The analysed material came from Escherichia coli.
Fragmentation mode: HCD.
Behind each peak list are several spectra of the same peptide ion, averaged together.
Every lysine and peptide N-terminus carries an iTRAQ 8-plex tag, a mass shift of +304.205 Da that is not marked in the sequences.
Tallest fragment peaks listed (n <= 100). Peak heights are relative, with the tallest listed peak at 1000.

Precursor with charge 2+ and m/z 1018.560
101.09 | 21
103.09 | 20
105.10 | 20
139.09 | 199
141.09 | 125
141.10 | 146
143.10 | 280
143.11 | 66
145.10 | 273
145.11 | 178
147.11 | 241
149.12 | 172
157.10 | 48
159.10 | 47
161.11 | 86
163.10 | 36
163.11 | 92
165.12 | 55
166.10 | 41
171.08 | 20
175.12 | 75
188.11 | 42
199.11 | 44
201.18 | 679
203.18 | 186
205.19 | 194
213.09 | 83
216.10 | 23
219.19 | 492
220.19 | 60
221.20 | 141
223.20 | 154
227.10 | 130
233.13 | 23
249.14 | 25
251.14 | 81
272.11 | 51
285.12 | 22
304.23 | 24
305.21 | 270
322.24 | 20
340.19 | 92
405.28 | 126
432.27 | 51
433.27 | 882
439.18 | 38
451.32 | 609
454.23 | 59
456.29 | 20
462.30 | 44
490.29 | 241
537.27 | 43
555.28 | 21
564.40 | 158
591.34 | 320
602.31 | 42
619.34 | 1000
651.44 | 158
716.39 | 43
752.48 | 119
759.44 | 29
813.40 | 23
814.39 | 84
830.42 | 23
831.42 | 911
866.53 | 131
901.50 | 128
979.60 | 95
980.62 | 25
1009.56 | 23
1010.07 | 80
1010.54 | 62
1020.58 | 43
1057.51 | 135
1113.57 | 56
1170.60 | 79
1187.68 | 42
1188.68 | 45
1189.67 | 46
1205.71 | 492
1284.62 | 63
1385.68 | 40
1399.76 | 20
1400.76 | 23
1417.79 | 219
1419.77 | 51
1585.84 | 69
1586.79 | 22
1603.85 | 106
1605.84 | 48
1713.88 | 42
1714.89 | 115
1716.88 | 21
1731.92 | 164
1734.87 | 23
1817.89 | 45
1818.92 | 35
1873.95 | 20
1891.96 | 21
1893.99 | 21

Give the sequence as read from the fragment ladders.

The neutral mass of the precursor (m/z 1018.560, 2+) is 2035.105 Da.

Take water plus a proton (19.018) as the start and read the y series from the C-terminus:
y1 451.32: +432.30 = K(+304.21)
y2 564.40: +113.08 = L/I
y3 651.44: +87.04 = S
y4 752.48: +101.04 = T
y5 866.53: +114.05 = N
y6 979.60: +113.07 = L/I
y8 1205.71: +226.11 = a gap that may be E + P (this step gives no order)
y10 1417.79: +212.08 = a gap that may be D + P (this step gives no order)
y ion 1603.85: +186.06 = a gap that may be W, or A + D, or E + G (this step gives no order)
MH+ minus the last y ion: 432.26 = Q with the terminal +304.21

b series, N-terminal residue first, counted from a proton (1.007):
b1 433.27: +432.26 = Q with the terminal +304.21
b2 490.29: +57.02 = G
b3 619.34: +129.05 = E
b4 716.39: +97.05 = P
b5 831.42: +115.03 = D
b7 1057.51: +226.09 = a gap that may be E + P (this step gives no order)
b8 1170.60: +113.09 = L/I
b10 1385.68: +215.08 = a gap that may be N + T, or Q + S (this step gives no order)
What remains between the final b ion and the whole peptide (MH+, less water)? 632.42 = a stretch of undetermined residues

What the steps support is QGEPD{226.09}LNTSLK; they leave the rest open. I and L are not distinguished.

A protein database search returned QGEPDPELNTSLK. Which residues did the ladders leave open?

The gap of 226.09 is PE, calculated 226.095.
Peptide mass: 2035.105 Da (calculated).

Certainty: firm
Fragment annotation:
- 199.11: internal-EP-CO
- 213.09: internal-PD
- 216.10: internal-NT
- 227.10: internal-EP
- 305.21: whole tag
- 340.19: internal-PEL
- 405.28: a1
- 433.27: b1
- 439.18: internal-EPDP
- 451.32: y1
- 454.23: internal-PELN
- 462.30: a2
- 490.29: b2
- 555.28: internal-PELNT
- 564.40: y2
- 591.34: a3
- 602.31: b3-NH3
- 619.34: b3
- 651.44: y3
- 716.39: b4
- 752.48: y4
- 813.40: b5-H2O
- 814.39: b5-NH3
- 831.42: b5
- 866.53: y5
- 979.60: y6
- 980.62: y6 isotope
- 1009.56: precursor-H2O^2
- 1057.51: b7
- 1170.60: b8
- 1187.68: y8-H2O
- 1188.68: y8-NH3
- 1189.67: y8-NH3 isotope
- 1205.71: y8
- 1385.68: b10
- 1399.76: y10-H2O
- 1400.76: y10-NH3
- 1417.79: y10
- 1603.85: y12